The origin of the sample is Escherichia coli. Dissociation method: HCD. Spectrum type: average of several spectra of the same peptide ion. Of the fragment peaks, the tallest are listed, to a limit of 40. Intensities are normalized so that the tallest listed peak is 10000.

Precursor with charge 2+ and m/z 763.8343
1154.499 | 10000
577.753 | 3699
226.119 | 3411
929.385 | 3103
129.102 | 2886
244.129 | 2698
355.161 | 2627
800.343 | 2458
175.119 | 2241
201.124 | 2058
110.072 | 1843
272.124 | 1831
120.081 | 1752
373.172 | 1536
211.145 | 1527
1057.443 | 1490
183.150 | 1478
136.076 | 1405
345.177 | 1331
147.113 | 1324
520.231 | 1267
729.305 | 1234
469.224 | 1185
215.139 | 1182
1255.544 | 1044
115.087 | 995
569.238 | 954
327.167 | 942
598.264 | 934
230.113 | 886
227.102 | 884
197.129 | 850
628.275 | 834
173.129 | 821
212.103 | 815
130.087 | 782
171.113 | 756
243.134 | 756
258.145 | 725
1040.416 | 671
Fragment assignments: 136.076 Y immonium | 173.129 internal VT-CO | 175.119 y1 | 201.124 internal VT | 226.119 internal PQ | 244.129 a3 | 258.145 internal GVT | 272.124 b3 | 327.167 internal TPQ | 345.177 a4 | 355.161 b4-H2O | 373.172 b4 | 469.224 y3 | 569.238 y9-NH3(2+) | 577.753 y9(2+) | 628.275 y10(2+) | 729.305 y5 | 800.343 y6 | 1057.443 y8 | 1154.499 y9 | 1255.544 y10
First choice: N[Deamidated]GVTPQEAMEYMR
How sure: almost certain
Modifications: deamidation on N1; Elemental formula: C63H99N17O23S2; Explained intensity: 64%; Cleavages seen: 7 of 12; Taxon: Escherichia coli; Residues the ladder does not order: N1-V3, Q6-E7, M9-E10, Y11-M12